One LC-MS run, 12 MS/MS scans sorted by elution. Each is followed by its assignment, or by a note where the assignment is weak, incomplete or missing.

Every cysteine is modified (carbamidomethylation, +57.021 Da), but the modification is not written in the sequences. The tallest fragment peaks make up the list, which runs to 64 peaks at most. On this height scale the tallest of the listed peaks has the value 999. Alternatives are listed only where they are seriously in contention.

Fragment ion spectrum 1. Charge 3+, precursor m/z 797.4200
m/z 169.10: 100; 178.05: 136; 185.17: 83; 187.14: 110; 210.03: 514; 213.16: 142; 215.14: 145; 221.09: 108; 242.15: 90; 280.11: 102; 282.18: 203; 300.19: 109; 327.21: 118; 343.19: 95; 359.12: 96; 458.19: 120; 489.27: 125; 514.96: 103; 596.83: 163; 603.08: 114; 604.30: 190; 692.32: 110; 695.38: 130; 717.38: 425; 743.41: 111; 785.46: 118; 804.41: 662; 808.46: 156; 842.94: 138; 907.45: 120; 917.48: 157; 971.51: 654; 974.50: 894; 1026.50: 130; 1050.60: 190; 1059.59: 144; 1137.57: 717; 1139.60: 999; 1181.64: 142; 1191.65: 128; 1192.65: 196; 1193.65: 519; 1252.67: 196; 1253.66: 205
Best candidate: KVESVAELDPAIYGLSLDENVK isolated at M+1
Confidence: 90%
Lower-ranked matches: nothing close
Matched intensity: 56%
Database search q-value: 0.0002
Organism: Caenorhabditis elegans
Peaks accounted for:
169.10,internal PA
221.09,internal YG
282.18,internal PAI
343.19,y3-NH3
359.12,internal DEN
458.19,internal DENV
489.27,y4
604.30,y5
717.38,y6
804.41,y7
917.48,y8
971.51,b9
974.50,y9
1137.57,y10
1139.60,b11
1252.67,b12

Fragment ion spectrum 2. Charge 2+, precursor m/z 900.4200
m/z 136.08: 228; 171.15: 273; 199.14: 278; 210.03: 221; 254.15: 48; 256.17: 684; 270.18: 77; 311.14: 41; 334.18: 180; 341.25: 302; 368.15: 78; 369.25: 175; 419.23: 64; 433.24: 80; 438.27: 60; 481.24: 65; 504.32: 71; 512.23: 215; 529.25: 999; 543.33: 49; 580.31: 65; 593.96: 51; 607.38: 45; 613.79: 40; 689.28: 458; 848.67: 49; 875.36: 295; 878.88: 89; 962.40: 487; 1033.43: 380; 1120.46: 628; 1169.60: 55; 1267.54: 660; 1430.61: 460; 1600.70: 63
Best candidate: VVGLYFSASWCPPCR isolated at M+1
Confidence: 99%
Lower-ranked matches: nothing close
Matched intensity: 87%
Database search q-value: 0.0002
Organism: Caenorhabditis elegans
Peaks accounted for:
136.08,immonium Y
171.15,a2
199.14,b2
256.17,b3
270.18,internal VGL
334.18,internal GLY
341.25,a4
369.25,b4
433.24,internal VGLY
481.24,internal GLYF
512.23,y4-NH3
529.25,y4
689.28,y5
875.36,y6
962.40,y7
1033.43,y8
1120.46,y9
1267.54,y10
1430.61,y11
1600.70,y13

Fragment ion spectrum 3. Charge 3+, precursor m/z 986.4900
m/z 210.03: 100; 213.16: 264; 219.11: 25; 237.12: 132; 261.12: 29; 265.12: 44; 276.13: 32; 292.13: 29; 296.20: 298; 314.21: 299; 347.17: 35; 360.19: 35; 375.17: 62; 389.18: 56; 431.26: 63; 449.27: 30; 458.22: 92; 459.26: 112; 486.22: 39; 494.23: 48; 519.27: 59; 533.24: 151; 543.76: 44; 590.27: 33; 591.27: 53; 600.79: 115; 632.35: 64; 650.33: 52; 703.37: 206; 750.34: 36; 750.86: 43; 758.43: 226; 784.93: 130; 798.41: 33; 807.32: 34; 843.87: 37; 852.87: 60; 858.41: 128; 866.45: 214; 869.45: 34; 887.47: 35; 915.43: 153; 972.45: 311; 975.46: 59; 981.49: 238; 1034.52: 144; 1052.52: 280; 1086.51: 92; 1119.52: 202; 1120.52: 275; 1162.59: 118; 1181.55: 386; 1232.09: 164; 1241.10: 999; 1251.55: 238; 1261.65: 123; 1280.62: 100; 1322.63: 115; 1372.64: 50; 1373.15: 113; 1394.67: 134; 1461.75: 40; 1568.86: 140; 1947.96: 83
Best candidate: VLTYPPSN[Deamidated]HPLDEVNVEADYAINMVR
Confidence: 90%
Lower-ranked matches: nothing close
Matched intensity: 55%
Organism: Caenorhabditis elegans
Peaks accounted for:
213.16,b2
237.12,internal TY-CO
261.12,internal YP
265.12,internal TY
296.20,b3-H2O
314.21,b3
459.26,b4-H2O
519.27,y4
632.35,y5
866.45,y7
981.49,y8
1034.52,y9-H2O
1052.52,y9
1119.52,b20-NH3 2+
1181.55,y10
1232.09,y22-H2O 2+
1241.10,y22 2+
1280.62,y11
1322.63,y23 2+
1373.15,y24 2+
1394.67,y12
1947.96,y17

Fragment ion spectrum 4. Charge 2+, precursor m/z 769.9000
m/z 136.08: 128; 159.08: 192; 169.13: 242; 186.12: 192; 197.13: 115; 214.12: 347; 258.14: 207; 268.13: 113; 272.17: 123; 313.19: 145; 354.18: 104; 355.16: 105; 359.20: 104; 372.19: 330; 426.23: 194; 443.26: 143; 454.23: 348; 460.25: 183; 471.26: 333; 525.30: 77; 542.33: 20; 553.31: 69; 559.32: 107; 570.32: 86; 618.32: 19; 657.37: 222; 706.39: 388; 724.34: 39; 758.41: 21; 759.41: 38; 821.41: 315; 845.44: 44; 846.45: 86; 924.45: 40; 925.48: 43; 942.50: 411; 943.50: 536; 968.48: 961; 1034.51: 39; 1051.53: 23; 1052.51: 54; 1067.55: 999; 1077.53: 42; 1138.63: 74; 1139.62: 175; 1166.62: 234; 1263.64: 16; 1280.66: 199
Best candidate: TGVNVVFDFVTSPR isolated at M+1
Confidence: 99%
Lower-ranked matches: nothing close
Matched intensity: 68%
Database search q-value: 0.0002
Organism: Caenorhabditis elegans
Peaks accounted for:
159.08,b2
186.12,internal VN-CO
214.12,internal VN
258.14,b3
272.17,y2
313.19,internal VNV
354.18,b4-H2O
355.16,b4-NH3
359.20,y3
372.19,b4
443.26,a5
454.23,b5-NH3
460.25,y4
471.26,b5
542.33,a6
559.32,y5
570.32,b6
706.39,y6
821.41,y7
968.48,y8
1067.55,y9
1166.62,y10
1263.64,y11-NH3
1280.66,y11

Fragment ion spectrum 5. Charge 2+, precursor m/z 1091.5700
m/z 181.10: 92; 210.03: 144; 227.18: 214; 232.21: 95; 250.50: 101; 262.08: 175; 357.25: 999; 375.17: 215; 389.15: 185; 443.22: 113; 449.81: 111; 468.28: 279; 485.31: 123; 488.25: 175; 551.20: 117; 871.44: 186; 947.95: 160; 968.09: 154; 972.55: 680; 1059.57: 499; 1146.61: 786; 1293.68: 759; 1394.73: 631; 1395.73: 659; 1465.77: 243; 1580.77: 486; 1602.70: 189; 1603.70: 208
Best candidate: ILTCLDATFSSPYNIQPLK isolated at M+1
Confidence: 99%
Lower-ranked matches: nothing close
Matched intensity: 73%
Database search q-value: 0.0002
Organism: Caenorhabditis elegans
Peaks accounted for:
227.18,b2
262.08,internal TC
357.25,y3
375.17,internal LTC
468.28,y4-NH3
485.31,y4
488.25,b4
972.55,y8
1059.57,y9
1146.61,y10
1293.68,y11
1394.73,y12
1395.73,y12 isotope
1465.77,y13

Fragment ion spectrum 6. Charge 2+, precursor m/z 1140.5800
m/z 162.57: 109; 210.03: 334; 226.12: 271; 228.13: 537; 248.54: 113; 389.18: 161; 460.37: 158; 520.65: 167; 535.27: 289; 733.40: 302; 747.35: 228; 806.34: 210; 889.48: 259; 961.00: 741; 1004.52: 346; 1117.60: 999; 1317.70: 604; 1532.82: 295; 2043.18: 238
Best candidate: INMPQYSQTVLDGVVVSCLR isolated at M+1
Confidence: 90%
Lower-ranked matches: nothing close
Matched intensity: 79%
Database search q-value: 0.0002
Organism: Caenorhabditis elegans
Peaks accounted for:
226.12,internal PQ
228.13,b2
389.18,internal PQY
535.27,y4
733.40,y6
747.35,b6
889.48,y8
961.00,y17 2+
1004.52,y9
1117.60,y10
1317.70,y12
1532.82,y14

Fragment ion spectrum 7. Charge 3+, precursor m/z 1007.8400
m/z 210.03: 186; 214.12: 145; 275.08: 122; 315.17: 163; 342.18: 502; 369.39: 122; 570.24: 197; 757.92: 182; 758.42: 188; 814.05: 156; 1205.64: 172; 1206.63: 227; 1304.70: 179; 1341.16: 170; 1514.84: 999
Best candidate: NVQICNAMFDVDVPIVNGDSVSMVIRK isolated at M+1
Confidence: 55%
Lower-ranked matches: NVQICN[Deamidated]AMFDVDVPIVNGDSVSMVIRK (5%)
Peaks accounted for for the leading candidate:
214.12,b2
275.08,internal CN
342.18,b3
757.92,y14 2+
758.42,y14 2+ isotope
1205.64,y11
1206.63,y11 isotope
1304.70,y12
1514.84,y14

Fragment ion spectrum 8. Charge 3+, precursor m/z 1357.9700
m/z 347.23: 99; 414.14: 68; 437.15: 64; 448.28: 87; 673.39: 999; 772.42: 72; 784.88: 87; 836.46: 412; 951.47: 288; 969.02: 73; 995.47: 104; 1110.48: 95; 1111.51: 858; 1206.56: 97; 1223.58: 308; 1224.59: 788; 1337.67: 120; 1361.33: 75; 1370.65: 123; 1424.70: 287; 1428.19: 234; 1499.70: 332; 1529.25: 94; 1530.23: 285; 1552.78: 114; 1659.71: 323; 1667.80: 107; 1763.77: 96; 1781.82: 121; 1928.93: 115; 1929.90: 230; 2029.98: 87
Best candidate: VLSCQNGHVDIFECPSSLVFNDQSLICDYPQTSLK isolated at M+1
Confidence: 90%
Lower-ranked matches: VLSCQNGHVDIFECPSSLVFN[Deamidated]DQSLICDYPQTSLK (5%)
Matched intensity: 88%
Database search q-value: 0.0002
Organism: Caenorhabditis elegans
Peaks accounted for for the leading candidate:
347.23,y3
437.15,internal FEC
448.28,y4
673.39,y6
836.46,y7
951.47,y8
995.47,b9
1110.48,b10
1111.51,y9
1206.56,b11-NH3
1223.58,b11
1224.59,y10
1337.67,y11
1370.65,b12
1424.70,y12
1499.70,b13
1530.23,y26-NH3 2+
1552.78,y13
1659.71,b14
1667.80,y14
1781.82,y15
1928.93,y16
1929.90,y33 2+

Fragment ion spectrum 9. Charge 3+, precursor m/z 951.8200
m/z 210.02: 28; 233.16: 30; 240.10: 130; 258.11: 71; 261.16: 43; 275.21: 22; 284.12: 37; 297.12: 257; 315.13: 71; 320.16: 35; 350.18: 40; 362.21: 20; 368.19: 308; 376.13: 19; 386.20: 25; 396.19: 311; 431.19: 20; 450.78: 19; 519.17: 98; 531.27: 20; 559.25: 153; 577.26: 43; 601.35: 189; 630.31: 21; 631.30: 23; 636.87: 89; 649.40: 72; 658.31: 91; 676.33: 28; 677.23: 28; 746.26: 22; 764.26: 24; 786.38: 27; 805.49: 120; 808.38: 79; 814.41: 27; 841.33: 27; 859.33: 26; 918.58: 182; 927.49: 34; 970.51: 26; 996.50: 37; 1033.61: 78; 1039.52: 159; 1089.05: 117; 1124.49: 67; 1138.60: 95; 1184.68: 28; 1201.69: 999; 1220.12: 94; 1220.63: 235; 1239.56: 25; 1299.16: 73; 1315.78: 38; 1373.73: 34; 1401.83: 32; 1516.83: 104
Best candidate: EQGVYVVSACGWDSIPADLGVNFLKK isolated at M+1
Confidence: 99%
Lower-ranked matches: nothing close
Matched intensity: 77%
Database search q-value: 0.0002
Organism: Caenorhabditis elegans
Peaks accounted for:
233.16,internal FL-CO
240.10,b2-H2O
258.11,b2
261.16,internal FL
275.21,y2
284.12,internal PAD
297.12,b3-H2O
315.13,b3
320.16,internal GVY
362.21,internal VYV
396.19,b4-H2O
519.17,internal CGWD
559.25,b5-H2O
577.26,b5
601.35,y11 2+
649.40,y5
658.31,b6-H2O
676.33,b6
805.49,y7
918.58,y8
1033.61,y9
1039.52,y19 2+
1089.05,y20 2+
1138.60,y21 2+
1184.68,y11-NH3
1201.69,y11
1220.12,y22 2+
1220.63,y22 2+ isotope
1401.83,y13
1516.83,y14

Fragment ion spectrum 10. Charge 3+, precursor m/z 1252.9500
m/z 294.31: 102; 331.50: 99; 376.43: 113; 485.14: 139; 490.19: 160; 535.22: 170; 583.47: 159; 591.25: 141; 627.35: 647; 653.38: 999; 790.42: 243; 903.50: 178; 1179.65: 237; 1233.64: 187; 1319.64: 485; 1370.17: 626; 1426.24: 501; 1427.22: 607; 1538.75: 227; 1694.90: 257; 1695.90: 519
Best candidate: AYDNAEQLLTGDFYSGTSKPGFVDYLLYPNIQR isolated at M+1
Confidence: 55%
Lower-ranked matches: nothing close
Peaks accounted for:
535.22,b5
627.35,y5
790.42,y6
903.50,y7
1179.65,y9
1426.24,y25 2+
1694.90,y14
1695.90,y14 isotope

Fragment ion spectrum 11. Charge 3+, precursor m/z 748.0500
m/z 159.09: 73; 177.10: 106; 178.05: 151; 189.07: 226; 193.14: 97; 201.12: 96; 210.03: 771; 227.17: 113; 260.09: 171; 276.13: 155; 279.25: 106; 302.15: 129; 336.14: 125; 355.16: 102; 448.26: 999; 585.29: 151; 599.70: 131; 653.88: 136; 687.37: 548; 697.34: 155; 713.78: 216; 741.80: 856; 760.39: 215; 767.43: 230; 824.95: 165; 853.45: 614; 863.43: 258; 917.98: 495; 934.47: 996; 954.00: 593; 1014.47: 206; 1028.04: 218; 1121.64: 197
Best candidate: MGFAEGDLDALAKDVFLPGFK isolated at M+1
Confidence: 90%
Lower-ranked matches: nothing close
Matched intensity: 34%
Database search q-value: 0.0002
Organism: Caenorhabditis elegans
Peaks accounted for:
189.07,b2
276.13,internal GFA
302.15,internal PGF
336.14,b3
448.26,y4
767.43,y14 2+
824.95,y15 2+
853.45,y16 2+
917.98,y17 2+
1121.64,y10

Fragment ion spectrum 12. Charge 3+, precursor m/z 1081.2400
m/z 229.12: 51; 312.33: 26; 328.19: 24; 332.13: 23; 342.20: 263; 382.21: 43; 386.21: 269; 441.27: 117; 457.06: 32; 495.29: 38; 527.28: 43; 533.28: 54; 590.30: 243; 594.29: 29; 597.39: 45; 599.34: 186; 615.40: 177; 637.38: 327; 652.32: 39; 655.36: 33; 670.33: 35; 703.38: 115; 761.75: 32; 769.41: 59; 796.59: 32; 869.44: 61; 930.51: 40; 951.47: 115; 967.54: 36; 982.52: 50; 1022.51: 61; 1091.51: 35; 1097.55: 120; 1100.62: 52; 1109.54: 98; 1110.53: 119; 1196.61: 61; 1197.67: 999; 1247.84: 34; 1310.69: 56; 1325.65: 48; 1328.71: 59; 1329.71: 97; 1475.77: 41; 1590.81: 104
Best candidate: IVEVPSGSVVDNLIDIDFMPGLNLIGFPNR isolated at M+1
Confidence: 98%
Lower-ranked matches: nothing close
Matched intensity: 64%
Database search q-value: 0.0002
Organism: Caenorhabditis elegans
Peaks accounted for:
229.12,internal VE
342.20,b3
382.21,internal PGLN
386.21,y3
441.27,b4
495.29,internal PGLNL
527.28,internal PSGSVV
533.28,y4
590.30,y5
599.34,y11 2+
703.38,y6
769.41,b8
930.51,y8
967.54,b10
1100.62,y10
1196.61,b12
1197.67,y11
1328.71,y12
1329.71,y12 isotope
1475.77,y13
1590.81,y14

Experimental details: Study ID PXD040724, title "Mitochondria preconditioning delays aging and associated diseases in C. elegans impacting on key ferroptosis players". In terms of species, the sample is from Caenorhabditis elegans. About 4000 worms per sample lysed with a TissueLyser II, in-solution tryptic digestion, micro-SPE clean-up, LC-MS/MS on a Q Exactive. Sample conditions: material: whole worms; extract: tryptic digest of worm lysate. The proteins underwent trypsin digestion. Instrument = Q Exactive.